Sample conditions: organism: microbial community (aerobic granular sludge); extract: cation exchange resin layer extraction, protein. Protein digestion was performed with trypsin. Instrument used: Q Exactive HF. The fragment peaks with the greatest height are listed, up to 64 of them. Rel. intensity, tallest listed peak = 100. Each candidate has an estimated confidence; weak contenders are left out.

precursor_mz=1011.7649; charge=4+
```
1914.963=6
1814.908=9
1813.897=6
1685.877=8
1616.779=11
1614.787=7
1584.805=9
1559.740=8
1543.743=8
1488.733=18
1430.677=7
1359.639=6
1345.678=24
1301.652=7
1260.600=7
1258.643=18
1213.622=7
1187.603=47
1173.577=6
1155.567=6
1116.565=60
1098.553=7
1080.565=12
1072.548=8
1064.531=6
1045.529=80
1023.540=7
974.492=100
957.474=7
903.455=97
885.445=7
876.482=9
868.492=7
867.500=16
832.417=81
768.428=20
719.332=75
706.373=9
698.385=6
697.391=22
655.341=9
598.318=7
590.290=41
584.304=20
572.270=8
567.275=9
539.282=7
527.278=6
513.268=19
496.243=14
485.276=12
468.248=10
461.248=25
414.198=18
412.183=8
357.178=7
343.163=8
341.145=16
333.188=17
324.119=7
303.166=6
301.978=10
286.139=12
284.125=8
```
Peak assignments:
- y3 +ASR, 333.188
- y4 +Q, 461.248
- y5 +E, 590.290
- y6 +E, 719.332
- y7 +L, 832.417
- y8 +A, 903.455
- y9 +A, 974.492
- y10 +A, 1045.529
- y11 +A, 1116.565
- y12 +A, 1187.603
- y13 +A, 1258.643
- y14 +S, 1345.678
- y18, 1814.908
- b3 +GID, 286.139
- b4 +Q, 414.198
- b5 +V, 513.268
- b6 +A, 584.304
- b7 +L, 697.391
- b8 +A, 768.428
- b9 +V, 867.500
- y8-18, 885.445
- y9-17, 957.474
- y11-18, 1098.553
- b5-17, 496.243
- b6-17, 567.275
- a5, 485.276
- int DQV, 343.163
- int IDQ, 357.178
Candidate: GIDQVALAVSEM[Oxidation]DRVTQQNASLVQESAAAAAALEEQASR (0.90)
Mods: oxidation on M12
Chemical formula: C166H279N51O64S
Error: +10.9 ppm
Bond coverage: 20 of 38
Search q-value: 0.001
Precursor neutral mass: 4043.030 Da
Order taken from the database: G1-D3, S10-S21, L22-E25, A37-R39